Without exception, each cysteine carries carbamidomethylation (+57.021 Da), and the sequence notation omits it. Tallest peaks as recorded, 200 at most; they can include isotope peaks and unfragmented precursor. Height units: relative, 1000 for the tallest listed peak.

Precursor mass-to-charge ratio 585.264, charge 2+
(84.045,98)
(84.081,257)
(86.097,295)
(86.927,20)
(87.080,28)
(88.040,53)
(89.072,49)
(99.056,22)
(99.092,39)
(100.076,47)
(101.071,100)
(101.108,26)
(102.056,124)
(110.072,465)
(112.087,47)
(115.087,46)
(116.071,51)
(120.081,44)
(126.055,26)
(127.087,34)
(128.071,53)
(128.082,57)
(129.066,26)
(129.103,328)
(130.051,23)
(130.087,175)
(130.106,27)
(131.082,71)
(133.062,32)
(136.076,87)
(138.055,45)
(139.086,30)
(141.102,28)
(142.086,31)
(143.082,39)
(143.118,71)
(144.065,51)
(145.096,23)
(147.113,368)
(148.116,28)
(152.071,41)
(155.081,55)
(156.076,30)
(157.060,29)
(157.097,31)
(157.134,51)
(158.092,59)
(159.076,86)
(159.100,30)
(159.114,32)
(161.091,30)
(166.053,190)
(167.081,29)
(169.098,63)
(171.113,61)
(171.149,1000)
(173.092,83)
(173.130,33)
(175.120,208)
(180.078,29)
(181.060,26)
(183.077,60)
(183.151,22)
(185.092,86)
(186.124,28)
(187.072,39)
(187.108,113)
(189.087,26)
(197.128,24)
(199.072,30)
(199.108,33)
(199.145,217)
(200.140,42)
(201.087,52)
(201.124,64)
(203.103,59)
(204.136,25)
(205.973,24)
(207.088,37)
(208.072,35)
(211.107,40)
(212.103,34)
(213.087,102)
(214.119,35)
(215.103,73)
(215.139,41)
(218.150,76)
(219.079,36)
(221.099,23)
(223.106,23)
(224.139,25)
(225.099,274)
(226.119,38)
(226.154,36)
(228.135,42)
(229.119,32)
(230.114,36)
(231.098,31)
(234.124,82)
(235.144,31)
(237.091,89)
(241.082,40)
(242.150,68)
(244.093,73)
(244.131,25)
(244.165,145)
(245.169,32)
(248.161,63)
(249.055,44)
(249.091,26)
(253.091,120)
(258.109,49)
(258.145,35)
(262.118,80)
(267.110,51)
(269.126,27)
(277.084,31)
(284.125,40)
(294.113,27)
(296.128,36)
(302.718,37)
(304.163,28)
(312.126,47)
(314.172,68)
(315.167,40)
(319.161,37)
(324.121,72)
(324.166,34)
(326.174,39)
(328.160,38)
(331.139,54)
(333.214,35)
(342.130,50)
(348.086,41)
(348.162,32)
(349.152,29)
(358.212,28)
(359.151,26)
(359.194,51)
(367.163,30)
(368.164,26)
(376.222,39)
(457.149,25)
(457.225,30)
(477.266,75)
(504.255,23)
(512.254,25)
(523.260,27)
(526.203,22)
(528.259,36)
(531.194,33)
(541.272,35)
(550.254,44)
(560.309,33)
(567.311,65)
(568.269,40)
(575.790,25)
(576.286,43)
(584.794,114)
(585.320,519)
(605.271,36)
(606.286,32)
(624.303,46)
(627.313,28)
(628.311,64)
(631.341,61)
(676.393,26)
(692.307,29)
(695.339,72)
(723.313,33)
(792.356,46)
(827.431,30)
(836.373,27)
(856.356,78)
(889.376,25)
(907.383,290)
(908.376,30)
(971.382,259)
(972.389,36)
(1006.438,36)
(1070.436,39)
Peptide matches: not identified
Neutral mass: 1168.513 Da

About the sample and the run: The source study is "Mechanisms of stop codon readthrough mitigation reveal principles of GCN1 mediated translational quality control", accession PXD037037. Organisms in this study: Caenorhabditis elegans and Homo sapiens. The proteins were cleaved with trypsin. Data were collected with HCD fragmentation on Q Exactive HF.